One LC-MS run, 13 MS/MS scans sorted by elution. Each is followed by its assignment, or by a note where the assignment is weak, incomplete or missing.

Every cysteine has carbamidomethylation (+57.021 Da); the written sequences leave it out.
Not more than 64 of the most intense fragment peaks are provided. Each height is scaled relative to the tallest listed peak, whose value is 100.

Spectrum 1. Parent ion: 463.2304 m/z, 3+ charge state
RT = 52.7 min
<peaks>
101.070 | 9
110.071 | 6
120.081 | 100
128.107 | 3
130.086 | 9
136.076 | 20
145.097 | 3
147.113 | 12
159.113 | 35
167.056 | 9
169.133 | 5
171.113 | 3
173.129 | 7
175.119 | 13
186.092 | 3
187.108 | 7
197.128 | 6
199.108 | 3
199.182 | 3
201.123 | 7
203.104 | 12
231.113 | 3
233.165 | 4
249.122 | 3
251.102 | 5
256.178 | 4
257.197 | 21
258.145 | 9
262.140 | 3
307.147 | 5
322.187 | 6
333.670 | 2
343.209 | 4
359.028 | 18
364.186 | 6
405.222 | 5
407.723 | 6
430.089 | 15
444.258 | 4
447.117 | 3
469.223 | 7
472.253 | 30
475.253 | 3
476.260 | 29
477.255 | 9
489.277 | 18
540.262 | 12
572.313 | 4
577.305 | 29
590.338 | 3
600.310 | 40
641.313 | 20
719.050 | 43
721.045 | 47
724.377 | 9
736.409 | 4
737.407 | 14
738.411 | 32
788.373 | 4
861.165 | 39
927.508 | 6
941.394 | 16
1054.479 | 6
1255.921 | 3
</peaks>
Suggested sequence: RVSEQFTAM[Oxidation]FR
Confidence in the match: secure
Chemical formula: C60H94N18O18S
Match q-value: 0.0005
Observed mass: 1386.669 Da
Order not shown by the fragments: R1-V2
Matched peaks: immonium Q at 101.070, b2-NH3++ at 120.081, y1+ at 175.119, b2+ at 256.178, y2+ at 322.187, b3+ at 343.209, y3-CH4SO+ at 405.222, a4+ at 444.258, y3+ at 469.223, b4+ at 472.253, y4-CH4SO+ at 476.260, y4+ at 540.262, a5+ at 572.313, b5+ at 600.310, y5+ at 641.313, y6-CH4SO+ at 724.377, y6+ at 788.373

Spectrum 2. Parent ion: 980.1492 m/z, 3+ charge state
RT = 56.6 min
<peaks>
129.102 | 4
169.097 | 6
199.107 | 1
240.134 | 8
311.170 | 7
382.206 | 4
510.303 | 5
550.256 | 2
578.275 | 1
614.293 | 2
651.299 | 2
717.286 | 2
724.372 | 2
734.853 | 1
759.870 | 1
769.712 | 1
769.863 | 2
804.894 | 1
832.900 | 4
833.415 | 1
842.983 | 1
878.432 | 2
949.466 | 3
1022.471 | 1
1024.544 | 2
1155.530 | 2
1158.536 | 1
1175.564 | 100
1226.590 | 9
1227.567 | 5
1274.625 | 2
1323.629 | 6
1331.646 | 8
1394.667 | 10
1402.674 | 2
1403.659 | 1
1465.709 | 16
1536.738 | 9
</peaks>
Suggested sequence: AMDGGADVKPAAAAPAAAAGVPEANITSGGSSR
Confidence in the match: probable
Chemical formula: C121H200N38O45S
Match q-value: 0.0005
Observed mass: 2937.426 Da
Order not shown by the fragments: A1-V8, K9-A13, P22-E23, N25-I26, S28-R33
Matched peaks: internal-PA at 169.097, internal-PAA at 240.134, internal-PAAA at 311.170, internal-PAAAA at 382.206, y6+ at 550.256, b13++ at 578.275, y7+ at 651.299, b8+ at 717.286, b18-H2O++ at 759.870, b20++ at 832.900, y9+ at 878.432, y10+ at 949.466, b13+ at 1155.530, y12-NH3+ at 1158.536, y12+ at 1175.564, b14+ at 1226.590, y13+ at 1274.625, b15+ at 1323.629, y14+ at 1331.646, b16+ at 1394.667, y15+ at 1402.674, b17+ at 1465.709, b18+ at 1536.738

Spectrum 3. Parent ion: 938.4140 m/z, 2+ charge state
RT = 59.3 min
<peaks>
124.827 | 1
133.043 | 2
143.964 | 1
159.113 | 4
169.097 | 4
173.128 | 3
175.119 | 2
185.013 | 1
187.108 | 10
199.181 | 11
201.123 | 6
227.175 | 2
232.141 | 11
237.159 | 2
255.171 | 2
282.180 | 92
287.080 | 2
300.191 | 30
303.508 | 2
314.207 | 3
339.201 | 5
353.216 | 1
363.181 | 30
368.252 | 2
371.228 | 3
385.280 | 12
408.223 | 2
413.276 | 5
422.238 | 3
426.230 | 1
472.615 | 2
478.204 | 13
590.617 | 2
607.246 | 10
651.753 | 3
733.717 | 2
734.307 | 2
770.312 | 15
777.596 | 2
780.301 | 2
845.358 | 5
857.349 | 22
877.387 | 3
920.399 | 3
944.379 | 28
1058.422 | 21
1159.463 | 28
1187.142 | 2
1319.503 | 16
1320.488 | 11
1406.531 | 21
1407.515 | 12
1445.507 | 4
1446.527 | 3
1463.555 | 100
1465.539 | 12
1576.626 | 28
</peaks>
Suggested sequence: VSLIGSCTNSSYEDMGR
Confidence in the match: secure
Chemical formula: C75H122N22O30S2
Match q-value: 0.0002
Observed mass: 1874.813 Da
Order not shown by the fragments: V1-S2
Matched peaks: immonium C(cam) at 133.043, a2+ at 159.113, b2-H2O+ at 169.097, internal-SL-CO at 173.128, y1+ at 175.119, b2+ at 187.108, internal-LI-CO at 199.181, internal-SL at 201.123, internal-LI at 227.175, y2+ at 232.141, b3-H2O+ at 282.180, b3+ at 300.191, internal-SLI at 314.207, y3+ at 363.181, internal-SLIG at 371.228, a4+ at 385.280, b4+ at 413.276, y4+ at 478.204, y5+ at 607.246, y6+ at 770.312, y14-NH3++ at 780.301, y15++ at 845.358, y7+ at 857.349, y8+ at 944.379, y9+ at 1058.422, y10+ at 1159.463, y11+ at 1319.503, y12+ at 1406.531, y13-NH3+ at 1446.527, y13+ at 1463.555, y14+ at 1576.626

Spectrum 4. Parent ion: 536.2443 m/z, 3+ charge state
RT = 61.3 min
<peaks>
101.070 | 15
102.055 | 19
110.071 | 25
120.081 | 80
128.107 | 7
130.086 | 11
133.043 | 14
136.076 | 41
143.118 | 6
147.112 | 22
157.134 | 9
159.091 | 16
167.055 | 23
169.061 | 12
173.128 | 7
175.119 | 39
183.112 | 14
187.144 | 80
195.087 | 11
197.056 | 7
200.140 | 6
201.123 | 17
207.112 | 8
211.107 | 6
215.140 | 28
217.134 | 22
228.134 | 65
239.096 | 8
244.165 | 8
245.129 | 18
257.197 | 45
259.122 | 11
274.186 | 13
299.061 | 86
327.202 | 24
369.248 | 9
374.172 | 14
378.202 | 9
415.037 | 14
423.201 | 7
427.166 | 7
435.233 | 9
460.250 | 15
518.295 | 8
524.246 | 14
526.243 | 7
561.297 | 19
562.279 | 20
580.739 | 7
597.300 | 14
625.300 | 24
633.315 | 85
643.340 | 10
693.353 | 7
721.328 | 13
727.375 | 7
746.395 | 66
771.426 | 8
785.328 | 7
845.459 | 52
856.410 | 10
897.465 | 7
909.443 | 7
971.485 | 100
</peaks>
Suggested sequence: TLYAPFECTTTM[Oxidation]R
Confidence in the match: secure
Chemical formula: C69H107N17O23S2
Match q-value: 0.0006
Observed mass: 1605.711 Da
Order not shown by the fragments: T1-L2, A4-F6, T11-M12
Matched peaks: immonium E at 102.055, immonium F at 120.081, immonium C(cam) at 133.043, immonium Y at 136.076, y1+ at 175.119, a2+ at 187.144, b2+ at 215.140, internal-PFE at 374.172, b3+ at 378.202, y3+ at 423.201, y4-CH4SO+ at 460.250, y4+ at 524.246, y5-CH4SO+ at 561.297, y5+ at 625.300, b6+ at 693.353, y6-CH4SO+ at 721.328, y6+ at 785.328

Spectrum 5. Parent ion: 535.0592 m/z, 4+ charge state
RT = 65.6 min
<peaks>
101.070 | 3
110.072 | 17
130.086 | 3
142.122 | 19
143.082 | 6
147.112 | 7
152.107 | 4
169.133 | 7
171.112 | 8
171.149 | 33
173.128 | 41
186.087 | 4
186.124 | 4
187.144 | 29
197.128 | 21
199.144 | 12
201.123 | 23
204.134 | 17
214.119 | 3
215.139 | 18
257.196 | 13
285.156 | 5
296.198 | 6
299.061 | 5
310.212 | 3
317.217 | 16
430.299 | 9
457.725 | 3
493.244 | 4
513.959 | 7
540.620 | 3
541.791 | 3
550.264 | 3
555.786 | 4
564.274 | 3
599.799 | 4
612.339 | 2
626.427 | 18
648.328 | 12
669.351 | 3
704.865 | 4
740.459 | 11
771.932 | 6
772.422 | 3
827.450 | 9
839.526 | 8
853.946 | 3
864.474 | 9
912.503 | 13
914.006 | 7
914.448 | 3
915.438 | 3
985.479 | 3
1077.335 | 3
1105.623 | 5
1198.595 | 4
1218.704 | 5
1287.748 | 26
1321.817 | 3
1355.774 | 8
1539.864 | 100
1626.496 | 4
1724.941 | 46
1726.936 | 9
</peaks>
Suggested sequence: ITVVANPSHLEHVNPVLLGK
Confidence in the match: secure
Chemical formula: C97H161N27O27
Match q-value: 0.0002
Observed mass: 2136.208 Da
Order not shown by the fragments: I1-T2, P7-S8, E11-H12, P15-V16
Matched peaks: immonium H at 110.072, y1-NH3+ at 130.086, y1+ at 147.112, internal-VA at 171.112, internal-VV-CO at 171.149, internal-TV-CO at 173.128, internal-AN at 186.087, y2-H2O+ at 186.124, a2+ at 187.144, b2-H2O+ at 197.128, internal-VV at 199.144, internal-TV at 201.123, y2+ at 204.134, internal-VN at 214.119, b2+ at 215.139, internal-VAN at 285.156, b3-H2O+ at 296.198, internal-PVL at 310.212, y3+ at 317.217, y4+ at 430.299, y14+++ at 513.959, internal-PSHLE at 564.274, y6+ at 626.427, y7+ at 740.459, y15++ at 827.450, y8+ at 839.526, y17++ at 912.503, y10+ at 1105.623, y11+ at 1218.704, y12+ at 1355.774, y14+ at 1539.864, y16+ at 1724.941

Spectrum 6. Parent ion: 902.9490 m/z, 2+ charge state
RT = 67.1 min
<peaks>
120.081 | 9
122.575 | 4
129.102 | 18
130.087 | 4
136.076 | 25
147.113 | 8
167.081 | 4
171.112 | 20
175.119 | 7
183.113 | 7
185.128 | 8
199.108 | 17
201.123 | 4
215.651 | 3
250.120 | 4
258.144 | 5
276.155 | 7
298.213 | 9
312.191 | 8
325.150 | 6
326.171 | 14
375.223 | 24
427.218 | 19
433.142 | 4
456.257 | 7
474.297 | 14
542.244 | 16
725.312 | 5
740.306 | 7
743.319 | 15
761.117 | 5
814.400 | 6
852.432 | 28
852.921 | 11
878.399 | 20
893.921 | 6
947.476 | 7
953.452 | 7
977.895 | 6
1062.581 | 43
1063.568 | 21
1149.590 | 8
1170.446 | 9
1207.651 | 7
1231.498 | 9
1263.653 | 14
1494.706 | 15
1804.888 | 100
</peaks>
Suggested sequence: TPLDDGGSPITNYVVEK
Confidence in the match: secure
Chemical formula: C79H125N19O29
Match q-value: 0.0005
Observed mass: 1803.883 Da
Order not shown by the fragments: T1-P2, G6-S8, P9-I10, T11-V14
Matched peaks: y1-H2O+ at 129.102, y1-NH3+ at 130.087, immonium Y at 136.076, y1+ at 147.113, a2+ at 171.112, b2+ at 199.108, y2-H2O+ at 258.144, y2+ at 276.155, b3+ at 312.191, internal-PLD at 326.171, y3+ at 375.223, b4+ at 427.218, b5+ at 542.244, b8-H2O+ at 725.312, b8+ at 743.319, b10+ at 953.452, y9+ at 1062.581, y12+ at 1263.653, prec+ at 1804.888

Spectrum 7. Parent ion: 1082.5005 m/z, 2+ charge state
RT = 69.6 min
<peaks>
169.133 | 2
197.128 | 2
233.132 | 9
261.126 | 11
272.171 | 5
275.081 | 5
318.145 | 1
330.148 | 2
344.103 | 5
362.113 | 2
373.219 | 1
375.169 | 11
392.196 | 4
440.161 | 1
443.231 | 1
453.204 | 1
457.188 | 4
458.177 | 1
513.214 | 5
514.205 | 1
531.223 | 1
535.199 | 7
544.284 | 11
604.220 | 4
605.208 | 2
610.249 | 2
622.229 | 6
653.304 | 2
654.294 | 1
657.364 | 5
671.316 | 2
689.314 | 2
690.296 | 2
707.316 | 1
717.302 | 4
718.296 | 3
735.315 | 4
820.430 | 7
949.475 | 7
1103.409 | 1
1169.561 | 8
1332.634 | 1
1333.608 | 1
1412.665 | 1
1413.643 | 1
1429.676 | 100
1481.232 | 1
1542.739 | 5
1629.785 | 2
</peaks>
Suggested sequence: M[Oxidation]INCSLPYGYEYLGNTPR
Confidence in the match: secure
Chemical formula: C95H142N24O30S2
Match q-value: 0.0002
Observed mass: 2162.986 Da
Order not shown by the fragments: M1-I2, G9-Y10, G14-N15, P17-R18
Matched peaks: b2-CH4SO+ at 197.128, a2+ at 233.132, b2+ at 261.126, y2+ at 272.171, internal-NC at 275.081, internal-PYG at 318.145, internal-NCS-H2O at 344.103, internal-NCS at 362.113, y3+ at 373.219, b3+ at 375.169, b4+ at 535.199, y5+ at 544.284, b5-H2O+ at 604.220, b5-NH3+ at 605.208, internal-PYGYE at 610.249, b5+ at 622.229, y6+ at 657.364, b6-CH4SO+ at 671.316, a6+ at 707.316, b6-H2O+ at 717.302, b6-NH3+ at 718.296, b6+ at 735.315, y7+ at 820.430, y8+ at 949.475, y10+ at 1169.561, y11+ at 1332.634, y12+ at 1429.676, y14+ at 1629.785

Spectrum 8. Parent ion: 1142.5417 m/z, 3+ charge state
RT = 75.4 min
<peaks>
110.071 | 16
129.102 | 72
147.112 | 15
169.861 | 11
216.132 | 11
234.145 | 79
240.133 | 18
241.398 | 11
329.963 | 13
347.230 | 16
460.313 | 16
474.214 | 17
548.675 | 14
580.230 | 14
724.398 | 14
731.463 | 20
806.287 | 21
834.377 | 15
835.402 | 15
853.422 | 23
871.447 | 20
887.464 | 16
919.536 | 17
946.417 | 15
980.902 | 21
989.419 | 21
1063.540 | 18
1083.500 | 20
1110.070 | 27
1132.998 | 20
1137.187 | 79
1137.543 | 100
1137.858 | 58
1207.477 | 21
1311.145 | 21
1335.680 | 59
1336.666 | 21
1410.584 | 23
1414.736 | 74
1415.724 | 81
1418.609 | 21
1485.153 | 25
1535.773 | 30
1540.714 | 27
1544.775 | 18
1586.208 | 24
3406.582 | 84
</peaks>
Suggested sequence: KESEGCDCLQGFQLTHSLGGGTGSGMGTLLISK
Confidence in the match: probable
Chemical formula: C142H233N41O51S3
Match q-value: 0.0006
Observed mass: 3424.603 Da
Order not shown by the fragments: K1-E4, G5-D7, C8-Q10, G11-L14, T15-S17, G19-S24, G25-M26, G27-L29
Matched peaks: immonium H at 110.071, y1-H2O+ at 129.102, y1+ at 147.112, y2-H2O+ at 216.132, y2+ at 234.145, b2-H2O+ at 240.133, y3+ at 347.230, y4+ at 460.313, b4+ at 474.214, y7+ at 731.463, b7+ at 806.287, y19++ at 887.464, y9+ at 919.536, b17-NH3++ at 980.902, b17++ at 989.419, y23++ at 1110.070, b10+ at 1207.477, y15+ at 1335.680, b28-NH3++ at 1418.609

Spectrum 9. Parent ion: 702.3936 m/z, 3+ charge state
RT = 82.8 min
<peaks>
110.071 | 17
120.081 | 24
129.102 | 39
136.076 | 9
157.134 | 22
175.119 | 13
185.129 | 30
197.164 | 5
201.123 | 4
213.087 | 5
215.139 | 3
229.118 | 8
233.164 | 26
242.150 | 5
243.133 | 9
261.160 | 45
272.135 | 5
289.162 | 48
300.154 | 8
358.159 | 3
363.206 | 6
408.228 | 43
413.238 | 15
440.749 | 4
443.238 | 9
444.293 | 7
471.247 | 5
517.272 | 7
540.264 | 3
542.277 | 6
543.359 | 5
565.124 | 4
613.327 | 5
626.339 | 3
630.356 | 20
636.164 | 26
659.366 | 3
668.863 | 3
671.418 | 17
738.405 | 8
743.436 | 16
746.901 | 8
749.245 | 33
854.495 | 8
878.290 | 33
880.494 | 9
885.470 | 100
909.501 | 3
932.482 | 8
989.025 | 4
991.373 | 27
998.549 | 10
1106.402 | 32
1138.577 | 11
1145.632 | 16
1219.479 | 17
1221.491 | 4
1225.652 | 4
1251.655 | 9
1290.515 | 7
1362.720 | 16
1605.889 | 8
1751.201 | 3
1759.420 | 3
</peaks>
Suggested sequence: KIEELGALLEEHLILDNR
Confidence in the match: secure
Chemical formula: C93H157N25O30
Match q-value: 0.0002
Observed mass: 2104.159 Da
Order not shown by the fragments: G6-L8, L15-D16
Matched peaks: immonium H at 110.071, y1+ at 175.119, internal-LGA at 242.150, y2-NH3+ at 272.135, y2+ at 289.162, internal-ELG at 300.154, y7++ at 440.749, y4+ at 517.272, b11++ at 613.327, y10++ at 626.339, y5+ at 630.356, b13++ at 738.405, y6+ at 743.436, y13++ at 746.901, b8+ at 854.495, y7+ at 880.494, y16++ at 932.482, y17++ at 989.025, y9+ at 1138.577, b11+ at 1225.652, y10+ at 1251.655, b12+ at 1362.720, y14+ at 1605.889

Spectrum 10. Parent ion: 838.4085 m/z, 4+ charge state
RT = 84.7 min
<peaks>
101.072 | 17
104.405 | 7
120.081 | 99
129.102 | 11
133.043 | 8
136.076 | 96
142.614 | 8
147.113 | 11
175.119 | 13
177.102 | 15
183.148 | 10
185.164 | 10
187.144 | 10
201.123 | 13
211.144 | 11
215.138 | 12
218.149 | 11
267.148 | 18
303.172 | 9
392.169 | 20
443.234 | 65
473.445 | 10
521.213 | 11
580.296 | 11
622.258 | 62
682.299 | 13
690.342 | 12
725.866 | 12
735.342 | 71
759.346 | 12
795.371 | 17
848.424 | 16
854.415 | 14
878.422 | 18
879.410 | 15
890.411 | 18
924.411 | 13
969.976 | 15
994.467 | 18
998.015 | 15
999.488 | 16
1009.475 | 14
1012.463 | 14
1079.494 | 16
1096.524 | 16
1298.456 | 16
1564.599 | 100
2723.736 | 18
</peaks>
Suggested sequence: QGLPSQDLEFVQFHPTGIYGAGCLITEGCR
Confidence in the match: uncertain
Observed mass: 3349.605 Da
Matched peaks: a1+ at 101.072, immonium F at 120.081, immonium C(cam) at 133.043, immonium Y at 136.076, y1+ at 175.119, y3+ at 392.169, y4+ at 521.213, y5+ at 622.258, y6+ at 735.342, y7+ at 848.424

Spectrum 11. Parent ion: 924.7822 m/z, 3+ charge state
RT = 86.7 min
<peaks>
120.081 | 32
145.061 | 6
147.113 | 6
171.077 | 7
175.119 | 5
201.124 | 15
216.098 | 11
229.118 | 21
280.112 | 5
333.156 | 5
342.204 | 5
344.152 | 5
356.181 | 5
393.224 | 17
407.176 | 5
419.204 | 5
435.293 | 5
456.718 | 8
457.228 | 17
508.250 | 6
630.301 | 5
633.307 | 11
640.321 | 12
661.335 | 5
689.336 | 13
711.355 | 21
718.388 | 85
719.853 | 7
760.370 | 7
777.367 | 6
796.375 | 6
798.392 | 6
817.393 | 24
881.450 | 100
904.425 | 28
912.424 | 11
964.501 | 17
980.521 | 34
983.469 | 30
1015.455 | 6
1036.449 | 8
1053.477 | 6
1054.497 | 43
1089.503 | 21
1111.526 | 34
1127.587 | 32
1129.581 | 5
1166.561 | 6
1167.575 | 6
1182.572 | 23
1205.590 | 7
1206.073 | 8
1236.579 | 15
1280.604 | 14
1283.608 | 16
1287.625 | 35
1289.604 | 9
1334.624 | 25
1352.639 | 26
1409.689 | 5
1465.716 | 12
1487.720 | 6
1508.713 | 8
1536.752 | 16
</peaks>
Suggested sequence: SGAFGQIFRPDNFVFGQSGAGNNWAK
Confidence in the match: probable
Chemical formula: C126H178N36O36
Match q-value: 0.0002
Observed mass: 2771.325 Da
Order not shown by the fragments: S1-G2, G5-I7, F8-R9, P10-V14, G16-Q17, G21-A25
Matched peaks: immonium F at 120.081, b2+ at 145.061, y1+ at 147.113, y2-NH3+ at 201.124, b3+ at 216.098, internal-FGQ at 333.156, b7+ at 661.335, y6+ at 689.336, y7+ at 760.370, y8+ at 817.393, y9+ at 904.425, b9+ at 964.501, y10-NH3+ at 1015.455, y11+ at 1089.503, y22++ at 1205.590, y12+ at 1236.579, y25-NH3++ at 1334.624, b14+ at 1536.752
Probably co-isolated: HFAGNLASGGAAGATSLCFVYPLDFAR, charge 3, m/z 924.12; its peaks: y1+ at 175.119, y3+ at 393.224, y4+ at 508.250, b6+ at 640.321, b7+ at 711.355, y6+ at 718.388, b8+ at 798.392, y7+ at 881.450, y8+ at 980.521, b11+ at 983.469, b13+ at 1111.526, y9+ at 1127.587, b14+ at 1182.572, b15+ at 1283.608, y10+ at 1287.625

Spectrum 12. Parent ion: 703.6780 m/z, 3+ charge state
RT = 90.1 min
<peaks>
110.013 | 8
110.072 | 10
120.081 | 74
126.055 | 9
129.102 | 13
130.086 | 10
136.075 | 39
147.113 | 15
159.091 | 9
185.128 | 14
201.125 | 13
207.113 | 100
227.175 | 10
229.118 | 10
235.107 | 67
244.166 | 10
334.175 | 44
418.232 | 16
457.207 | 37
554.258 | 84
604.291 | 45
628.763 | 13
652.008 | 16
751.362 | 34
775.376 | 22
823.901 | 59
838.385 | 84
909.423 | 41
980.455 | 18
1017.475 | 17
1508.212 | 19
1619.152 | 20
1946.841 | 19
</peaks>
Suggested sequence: SFVEPPPFDLAASFADSSPK
Confidence in the match: secure
Chemical formula: C98H141N21O31
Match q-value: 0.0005
Observed mass: 2108.012 Da
Order not shown by the fragments: S1-F2, P6-L10, A15-D16
Matched peaks: immonium F at 120.081, y1-H2O+ at 129.102, y1-NH3+ at 130.086, y1+ at 147.113, internal-LA at 185.128, a2+ at 207.113, internal-VE at 229.118, b2+ at 235.107, y2+ at 244.166, b3+ at 334.175, y4+ at 418.232, internal-PPFD at 457.207, internal-PPPFD at 554.258, y6+ at 604.291, y7+ at 751.362, y15++ at 775.376, y16++ at 823.901, y8+ at 838.385, y9+ at 909.423, y10+ at 980.455

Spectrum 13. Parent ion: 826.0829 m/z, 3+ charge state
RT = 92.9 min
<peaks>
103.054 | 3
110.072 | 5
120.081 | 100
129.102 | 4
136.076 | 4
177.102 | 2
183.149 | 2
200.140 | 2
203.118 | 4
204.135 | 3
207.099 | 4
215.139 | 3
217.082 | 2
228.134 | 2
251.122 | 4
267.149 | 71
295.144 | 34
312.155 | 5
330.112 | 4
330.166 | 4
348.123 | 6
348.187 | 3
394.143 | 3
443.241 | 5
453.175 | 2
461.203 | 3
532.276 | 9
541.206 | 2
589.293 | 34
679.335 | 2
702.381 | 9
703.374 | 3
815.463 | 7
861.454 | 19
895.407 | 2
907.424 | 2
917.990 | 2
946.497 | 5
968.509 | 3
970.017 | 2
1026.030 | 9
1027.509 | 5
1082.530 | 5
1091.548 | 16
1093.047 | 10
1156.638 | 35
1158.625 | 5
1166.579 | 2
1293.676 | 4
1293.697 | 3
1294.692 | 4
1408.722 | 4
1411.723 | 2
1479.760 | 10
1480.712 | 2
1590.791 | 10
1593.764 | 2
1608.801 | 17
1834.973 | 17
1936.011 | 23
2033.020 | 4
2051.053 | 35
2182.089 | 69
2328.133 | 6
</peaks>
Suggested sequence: FFMDTLIEADHPLMLIGPSGSGK
Confidence in the match: secure
Chemical formula: C112H174N26O33S2
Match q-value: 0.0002
Observed mass: 2475.227 Da
Order not shown by the fragments: P12-L13, P18-S19, G20-S21, G22-K23
Matched peaks: immonium H at 110.072, immonium F at 120.081, y1-H2O+ at 129.102, y2+ at 204.135, internal-TL at 215.139, internal-DT at 217.082, a2+ at 267.149, b2+ at 295.144, internal-DTL-H2O at 312.155, internal-MDT-H2O at 330.112, internal-DTL at 330.166, internal-MDT at 348.123, y4+ at 348.187, internal-FMD at 394.143, internal-EADH at 453.175, internal-MDTL at 461.203, y6+ at 532.276, b4+ at 541.206, y7+ at 589.293, y8+ at 702.381, y9+ at 815.463, y17++ at 861.454, y18++ at 917.990, y10+ at 946.497, y19++ at 968.509, y20++ at 1026.030, y21-H2O++ at 1082.530, y21++ at 1091.548, y12+ at 1156.638, y13+ at 1293.697, y13+ isotope at 1294.692, y14+ at 1408.722, y15+ at 1479.760, y16-H2O+ at 1590.791, y16+ at 1608.801, y18+ at 1834.973, y19+ at 1936.011, y20-H2O+ at 2033.020, y20+ at 2051.053, y21+ at 2182.089

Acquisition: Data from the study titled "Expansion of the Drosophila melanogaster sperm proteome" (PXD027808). The biological source of the sample is Drosophila melanogaster. Sperm in LDS buffer with reducing agent, 1D SDS-PAGE, in-gel trypsin digestion; nano C18 EASY-spray column, 120 min acetonitrile gradient; Q Exactive, data-dependent Top 20 MS/MS. The sample: strain: w1118; material: sperm from seminal vesicles; time: 7 days old; medium: cornmeal medium. The digesting enzyme was trypsin. Run on Q Exactive.